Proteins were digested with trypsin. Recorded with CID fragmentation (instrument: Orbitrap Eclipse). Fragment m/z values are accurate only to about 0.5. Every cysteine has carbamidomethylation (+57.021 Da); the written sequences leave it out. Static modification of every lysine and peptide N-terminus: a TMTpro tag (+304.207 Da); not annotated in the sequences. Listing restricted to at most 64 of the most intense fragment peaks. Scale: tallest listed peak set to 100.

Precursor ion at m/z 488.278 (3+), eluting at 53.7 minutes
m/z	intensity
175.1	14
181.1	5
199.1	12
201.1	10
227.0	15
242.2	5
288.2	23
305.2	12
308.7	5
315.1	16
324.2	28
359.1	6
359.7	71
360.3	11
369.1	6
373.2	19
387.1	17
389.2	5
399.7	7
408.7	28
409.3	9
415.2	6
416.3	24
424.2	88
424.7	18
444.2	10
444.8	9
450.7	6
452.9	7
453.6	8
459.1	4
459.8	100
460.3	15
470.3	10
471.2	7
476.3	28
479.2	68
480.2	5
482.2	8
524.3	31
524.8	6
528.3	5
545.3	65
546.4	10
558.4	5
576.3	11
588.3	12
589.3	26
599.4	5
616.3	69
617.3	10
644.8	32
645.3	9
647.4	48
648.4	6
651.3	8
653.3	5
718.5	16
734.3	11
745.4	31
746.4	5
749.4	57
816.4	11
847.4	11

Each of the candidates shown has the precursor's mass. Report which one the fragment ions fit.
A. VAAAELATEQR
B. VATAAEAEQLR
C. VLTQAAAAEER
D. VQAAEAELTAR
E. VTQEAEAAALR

Option B, VATAAEAEQLR.

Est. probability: 99%
Ion assignments:
y1	175.1
y2	288.2
y3	416.3
y4	545.3
y5	616.3
y5 2+	308.7
y6	745.4
y6 2+	373.2
y7	816.4
y7 2+	408.7
y8 2+	444.2
b3	576.3
b4	647.4
b5	718.5
b5 2+	359.7
b6	847.4
b6 2+	424.2
b7 2+	459.8
b8 2+	524.3
b9 2+	588.3
b10 2+	644.8
y4-NH3	528.3
y7-H2O 2+	399.7
b3-H2O	558.4
b6-H2O 2+	415.2
precursor-H2O 3+	482.2
y4 isotope	546.4
y5 isotope	617.3
b4 isotope	648.4
y6 isotope	746.4